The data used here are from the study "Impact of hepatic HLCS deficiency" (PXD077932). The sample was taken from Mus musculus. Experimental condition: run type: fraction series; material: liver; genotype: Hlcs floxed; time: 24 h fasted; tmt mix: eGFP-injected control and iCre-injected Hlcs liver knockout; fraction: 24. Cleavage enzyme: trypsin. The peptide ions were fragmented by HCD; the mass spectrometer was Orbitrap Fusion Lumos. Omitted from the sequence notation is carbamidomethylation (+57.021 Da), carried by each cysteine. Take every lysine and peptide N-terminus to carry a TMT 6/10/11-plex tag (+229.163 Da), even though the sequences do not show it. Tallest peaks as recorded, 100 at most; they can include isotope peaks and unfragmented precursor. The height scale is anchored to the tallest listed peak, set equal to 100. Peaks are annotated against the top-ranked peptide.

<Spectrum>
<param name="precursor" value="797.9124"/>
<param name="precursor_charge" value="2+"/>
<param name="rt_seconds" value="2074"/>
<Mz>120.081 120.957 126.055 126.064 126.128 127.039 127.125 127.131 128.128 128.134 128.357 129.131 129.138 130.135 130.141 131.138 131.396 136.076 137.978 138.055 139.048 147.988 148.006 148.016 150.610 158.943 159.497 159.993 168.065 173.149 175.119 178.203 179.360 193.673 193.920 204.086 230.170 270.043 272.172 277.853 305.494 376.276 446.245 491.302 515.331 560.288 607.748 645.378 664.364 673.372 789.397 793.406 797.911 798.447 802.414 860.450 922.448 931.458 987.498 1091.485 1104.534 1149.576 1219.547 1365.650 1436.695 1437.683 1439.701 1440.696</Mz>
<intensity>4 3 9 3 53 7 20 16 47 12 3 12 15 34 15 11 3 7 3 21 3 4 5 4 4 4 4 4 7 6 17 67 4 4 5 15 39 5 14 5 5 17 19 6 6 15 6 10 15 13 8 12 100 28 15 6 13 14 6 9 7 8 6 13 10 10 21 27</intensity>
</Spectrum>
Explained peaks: 376.276 -> y1 | 664.364 -> y3 | 793.406 -> y4 | 922.448 -> y5 | 1149.576 -> y7 | 446.245 -> b2 | 560.288 -> b3 | 673.372 -> b4 | 802.414 -> b5 | 931.458 -> b6 | 1091.485 -> b7 | 1219.547 -> b8 | 645.378 -> a4 | 789.397 -> prec-NH3++ | 797.911 -> prec++ | 230.170 -> intact tag | 126.128 -> tag reporter | 127.125 -> tag reporter | 127.131 -> tag reporter | 128.128 -> tag reporter | 128.134 -> tag reporter | 129.131 -> tag reporter | 129.138 -> tag reporter | 130.135 -> tag reporter | 130.141 -> tag reporter | 131.138 -> tag reporter
Candidates, best first:
- TDNIEECQK, 99%
Modified residues: only the fixed ones; Formula: C60[13C]8H113N15[15N]2O24S; Theoretical neutral mass: 1593.8074 Da; Bond coverage: 7 of 8; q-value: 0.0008; Source protein: Plasma kallikrein (Klkb1, P26262); Position in protein: 131-139; Neutral mass: 1593.810 Da